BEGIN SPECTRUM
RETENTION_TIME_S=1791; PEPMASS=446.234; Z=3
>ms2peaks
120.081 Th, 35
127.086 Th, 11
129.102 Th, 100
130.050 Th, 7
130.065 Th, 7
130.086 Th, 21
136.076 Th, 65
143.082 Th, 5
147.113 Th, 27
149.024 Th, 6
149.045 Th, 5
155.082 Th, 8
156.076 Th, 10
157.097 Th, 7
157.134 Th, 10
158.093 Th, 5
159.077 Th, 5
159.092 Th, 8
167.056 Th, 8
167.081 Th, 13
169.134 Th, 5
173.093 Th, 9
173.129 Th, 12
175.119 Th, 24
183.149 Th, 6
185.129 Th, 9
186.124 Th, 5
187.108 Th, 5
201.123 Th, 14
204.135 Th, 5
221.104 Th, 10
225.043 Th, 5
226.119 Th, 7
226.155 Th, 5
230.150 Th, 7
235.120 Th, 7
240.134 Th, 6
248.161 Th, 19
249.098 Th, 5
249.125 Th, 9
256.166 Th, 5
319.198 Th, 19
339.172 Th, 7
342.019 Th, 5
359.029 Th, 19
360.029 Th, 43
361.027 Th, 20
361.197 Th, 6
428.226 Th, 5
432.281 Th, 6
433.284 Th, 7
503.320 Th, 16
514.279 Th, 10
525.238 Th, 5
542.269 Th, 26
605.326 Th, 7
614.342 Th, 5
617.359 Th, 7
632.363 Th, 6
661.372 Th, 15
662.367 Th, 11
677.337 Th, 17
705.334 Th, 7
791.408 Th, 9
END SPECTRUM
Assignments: 147.113 [y1], 248.161 [y2], 319.198 [y3], 432.281 [y4], 503.320 [y5], 632.363 [y6], 143.082 [b2], 428.226 [b4], 542.269 [b5], 705.334 [b6], 129.102 [y1-18], 130.086 [y1-17], 230.150 [y2-18], 525.238 [b5-17], 677.337 [a6], 256.166 [AIA internal], 136.076 [imm Y]
Call: AARENYEAIATK
Probability: 99%
Could also be: none in contention
Calculated mass: 1335.6783 Da; Explained intensity: 43%; Backbone bonds with an ion: 9 of 11; Order not fixed by the main ion series: R3-E4

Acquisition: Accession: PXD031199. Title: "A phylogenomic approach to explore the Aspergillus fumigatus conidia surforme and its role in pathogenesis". Recorded for this sample: material: conidial surface peptides (trypsin shaving); medium: potato dextrose agar. For digestion, trypsin was used. The measurements were made on Q Exactive HF.